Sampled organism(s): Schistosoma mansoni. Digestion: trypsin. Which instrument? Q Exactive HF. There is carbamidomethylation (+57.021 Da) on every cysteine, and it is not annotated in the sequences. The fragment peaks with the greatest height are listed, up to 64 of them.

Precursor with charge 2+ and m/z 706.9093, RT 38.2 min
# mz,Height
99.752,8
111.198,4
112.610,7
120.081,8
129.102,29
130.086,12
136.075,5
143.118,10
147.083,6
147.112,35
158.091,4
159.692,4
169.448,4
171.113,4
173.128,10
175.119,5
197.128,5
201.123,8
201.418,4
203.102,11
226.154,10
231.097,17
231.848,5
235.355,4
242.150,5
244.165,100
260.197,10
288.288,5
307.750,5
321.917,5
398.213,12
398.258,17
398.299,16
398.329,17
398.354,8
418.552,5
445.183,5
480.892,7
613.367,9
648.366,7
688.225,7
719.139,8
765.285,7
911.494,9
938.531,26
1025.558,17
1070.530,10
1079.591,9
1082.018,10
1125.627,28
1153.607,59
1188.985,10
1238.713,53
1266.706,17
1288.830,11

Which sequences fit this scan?
TEIIRPVESQLK
Match probability: 0.99

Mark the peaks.
129.102 [y1-H2O], 130.086 [y1-NH3], 147.112 [y1], 203.102 [a2], 231.097 [b2], 260.197 [y2], 613.367 [b5], 938.531 [b8], 1025.558 [b9], 1125.627 [a10], 1153.607 [b10], 1238.713 [a11], 1266.706 [b11]

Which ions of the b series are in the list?
b2, b5, b8, b9, b10 and b11.

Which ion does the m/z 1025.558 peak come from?
The peak at m/z 1025.558 is the ion b9, which here means the first 9 residues (TEIIRPVES), charge 1+.

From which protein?
Nesprin-1 (A0A5K4FED1), residues 2011 to 2022; number of other genes with the same peptide: 2.

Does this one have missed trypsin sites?
Missed cleavages: none.